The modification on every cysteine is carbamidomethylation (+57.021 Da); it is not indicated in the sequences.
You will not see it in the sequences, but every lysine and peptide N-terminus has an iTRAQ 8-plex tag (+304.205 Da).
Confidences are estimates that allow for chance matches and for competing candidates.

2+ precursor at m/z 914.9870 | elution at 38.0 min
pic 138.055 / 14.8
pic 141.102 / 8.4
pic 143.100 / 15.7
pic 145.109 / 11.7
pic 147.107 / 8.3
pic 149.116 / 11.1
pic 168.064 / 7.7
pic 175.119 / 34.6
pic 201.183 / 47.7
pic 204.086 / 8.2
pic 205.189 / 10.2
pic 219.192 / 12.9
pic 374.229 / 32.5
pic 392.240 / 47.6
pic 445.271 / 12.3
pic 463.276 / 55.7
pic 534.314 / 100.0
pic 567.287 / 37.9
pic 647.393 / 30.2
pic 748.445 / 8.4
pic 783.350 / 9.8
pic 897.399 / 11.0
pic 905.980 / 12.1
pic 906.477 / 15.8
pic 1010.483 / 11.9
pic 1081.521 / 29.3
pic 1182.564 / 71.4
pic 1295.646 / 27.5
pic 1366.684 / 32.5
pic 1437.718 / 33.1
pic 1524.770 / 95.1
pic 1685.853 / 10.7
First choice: SAAITALNSESSFAR
Confidence: 0.99
Also possible: none close
Formula: C71[13C]7H129N22[15N]O27; Calculated monoisotopic mass: 1827.9633 Da; Precursor mass error: -2.1 ppm; Explained intensity: 66%; Taxon: Ctenopharyngodon idella; Precursor neutral mass: 1827.959 Da; Specificity: one end was not made by the enzyme
Assigned peaks:
- y1, 175.119
- b1, 392.240
- b2-18, 445.271
- b2, 463.276
- b3, 534.314
- y5, 567.287
- b4, 647.393
- b5, 748.445
- y7, 783.350
- y8, 897.399
- precursor-18^2+, 905.980
- precursor-17^2+, 906.477
- y9, 1010.483
- y10, 1081.521
- y11, 1182.564
- y12, 1295.646
- y13, 1366.684
- y14, 1437.718

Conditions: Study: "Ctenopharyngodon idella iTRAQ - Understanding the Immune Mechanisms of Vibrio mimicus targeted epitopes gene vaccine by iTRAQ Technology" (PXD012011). The sample comes from Ctenopharyngodon idella. Grass carp were immunised with a targeted-epitope gene vaccine against Vibrio mimicus and the host proteome was compared with a control using iTRAQ labelling. The samples were the same as those used for RNA sequencing. The proteins were cleaved with trypsin. The instrument in this experiment was Q Exactive.